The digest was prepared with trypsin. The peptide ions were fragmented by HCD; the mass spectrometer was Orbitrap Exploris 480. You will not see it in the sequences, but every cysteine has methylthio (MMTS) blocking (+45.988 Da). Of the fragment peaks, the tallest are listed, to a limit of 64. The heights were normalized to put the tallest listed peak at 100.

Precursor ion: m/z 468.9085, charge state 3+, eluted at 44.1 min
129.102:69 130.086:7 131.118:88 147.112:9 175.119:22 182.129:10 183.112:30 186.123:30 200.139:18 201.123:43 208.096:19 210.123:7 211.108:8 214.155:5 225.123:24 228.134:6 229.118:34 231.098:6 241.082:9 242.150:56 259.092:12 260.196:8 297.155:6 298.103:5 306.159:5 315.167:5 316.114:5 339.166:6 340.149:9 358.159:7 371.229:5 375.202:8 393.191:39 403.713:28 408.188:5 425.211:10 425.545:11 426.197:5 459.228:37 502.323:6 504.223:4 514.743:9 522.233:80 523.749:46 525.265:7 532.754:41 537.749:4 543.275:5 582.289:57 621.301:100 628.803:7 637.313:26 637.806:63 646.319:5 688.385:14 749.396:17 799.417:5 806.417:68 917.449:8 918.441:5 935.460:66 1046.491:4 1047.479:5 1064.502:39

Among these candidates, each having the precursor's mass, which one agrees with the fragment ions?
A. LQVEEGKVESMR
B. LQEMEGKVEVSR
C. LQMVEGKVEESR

A. The number of matched b and y ions is 15 for A, 4 for B and 4 for C.

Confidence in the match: 99%
Peaks accounted for:
175.12: y_1
186.12: int(GK)
200.14: int(QV-CO)
201.12: int(VE-CO)
211.11: int(VE-H2O)
214.16: a_2
225.12: b_2-NH3
228.13: int(QV)
229.12: int(VE)
231.10: int(EE-CO)
241.08: int(EE-H2O)
242.15: b_2
259.09: int(EE)
297.16: int(EGK-H2O)
298.10: int(EEG-H2O)
306.16: y_2
315.17: int(EGK)
316.11: int(EEG)
340.15: int(VEE-H2O)
358.16: int(VEE)
375.20: y_6 2+
393.19: y_3
403.71: y_7 2+
459.23: y_8-H2O 2+
504.22: y_4-H2O
522.23: y_4
523.75: y_9-H2O 2+
532.75: y_9 2+
582.29: y_10 2+
621.30: y_5
637.31: y_11-H2O 2+
637.81: y_11-NH3 2+
646.32: y_11 2+
749.40: y_6
806.42: y_7
917.45: y_8-H2O
918.44: y_8-NH3
935.46: y_8
1046.49: y_9-H2O
1047.48: y_9-NH3
1064.50: y_9